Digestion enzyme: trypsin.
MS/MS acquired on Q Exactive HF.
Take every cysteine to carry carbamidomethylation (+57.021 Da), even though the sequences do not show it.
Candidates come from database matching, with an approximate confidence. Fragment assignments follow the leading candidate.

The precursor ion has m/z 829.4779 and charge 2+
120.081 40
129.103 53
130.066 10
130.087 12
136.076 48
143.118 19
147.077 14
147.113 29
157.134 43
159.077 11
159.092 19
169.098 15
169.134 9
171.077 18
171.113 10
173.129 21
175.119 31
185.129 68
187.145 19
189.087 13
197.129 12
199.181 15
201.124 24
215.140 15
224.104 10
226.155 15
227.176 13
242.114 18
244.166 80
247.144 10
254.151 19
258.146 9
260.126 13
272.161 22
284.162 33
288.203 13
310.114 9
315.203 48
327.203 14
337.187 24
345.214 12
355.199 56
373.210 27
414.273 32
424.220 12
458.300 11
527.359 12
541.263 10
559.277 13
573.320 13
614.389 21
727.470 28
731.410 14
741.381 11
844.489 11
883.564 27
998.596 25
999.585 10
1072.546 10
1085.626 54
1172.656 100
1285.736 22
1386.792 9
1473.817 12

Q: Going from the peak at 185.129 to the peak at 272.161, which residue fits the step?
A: Measured gap 87.032 versus residue mass 87.032: a match to serine (S).

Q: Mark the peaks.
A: 147.113 (y1+); 244.166 (y2+); 315.203 (y3+); 414.273 (y4+); 527.359 (y5+); 614.389 (y6+); 727.470 (y7+); 883.564 (y9+); 998.596 (y10+); 1085.626 (y11+); 1172.656 (y12+); 1285.736 (y13+); 1386.792 (y14+); 1473.817 (y15+); 185.129 (b2+); 272.161 (b3+); 373.210 (b4+); 573.320 (b6+); 129.103 (y1-H2O+); 130.087 (y1-NH3+); 226.155 (y2-H2O+); 254.151 (b3-H2O+); 355.199 (b4-H2O+); 157.134 (a2+); 345.214 (a4+); 143.118 (internal VA-CO); 159.077 (internal AS); 169.098 (internal AP); 171.077 (internal ST-H2O); 171.113 (internal VA); 173.129 (internal LS-CO); 187.145 (internal TL-CO); 189.087 (internal ST); 197.129 (internal TL-H2O); 201.124 (internal LS); 215.140 (internal TL); 242.114 (internal AST-H2O); 260.126 (internal AST)

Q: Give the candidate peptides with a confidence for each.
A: {"IASTLSSDGVLSIVAPK": 0.99}

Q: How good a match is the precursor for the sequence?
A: Error in ppm: +6.9 (calculated m/z 829.4722).

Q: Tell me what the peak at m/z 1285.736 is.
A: m/z 1285.736 is identified as y13+, representing the last 13 residues (LSSDGVLSIVAPK), charge 1+.